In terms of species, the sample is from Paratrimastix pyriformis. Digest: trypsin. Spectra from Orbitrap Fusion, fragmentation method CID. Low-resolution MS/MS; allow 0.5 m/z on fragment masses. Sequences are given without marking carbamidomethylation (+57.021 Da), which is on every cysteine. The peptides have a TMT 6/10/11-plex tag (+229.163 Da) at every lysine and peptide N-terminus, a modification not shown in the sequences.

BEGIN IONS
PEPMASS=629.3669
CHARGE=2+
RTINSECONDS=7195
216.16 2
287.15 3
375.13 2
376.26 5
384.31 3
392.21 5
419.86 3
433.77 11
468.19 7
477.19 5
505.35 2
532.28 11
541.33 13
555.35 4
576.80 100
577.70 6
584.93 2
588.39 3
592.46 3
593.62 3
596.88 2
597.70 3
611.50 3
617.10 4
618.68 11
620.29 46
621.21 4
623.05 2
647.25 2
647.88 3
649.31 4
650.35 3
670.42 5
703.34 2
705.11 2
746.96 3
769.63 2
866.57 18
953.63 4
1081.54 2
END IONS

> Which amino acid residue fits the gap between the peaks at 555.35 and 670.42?
The match is aspartate (D): gap 115.07, residue mass 115.03.

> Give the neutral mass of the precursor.
Neutral mass: 1256.719 Da; formula: (m/z − 1.00728) × 2.

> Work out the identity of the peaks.
ion	m/z
y3-H2O	287.15
y4-NH3	375.13
y4	392.21
b3	555.35
y6	588.39
prec-H2O^2	620.29
b4	670.42
y7	703.34
b6	866.57
b7	953.63
b8	1081.54

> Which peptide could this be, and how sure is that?
IVIDPVSQAS (almost certain)

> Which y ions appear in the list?
y4, y6 and y7.

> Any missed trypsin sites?
None present.

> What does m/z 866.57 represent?
Peak at m/z 866.57, assigned b6: the first 6 residues (IVIDPV), charge 1+.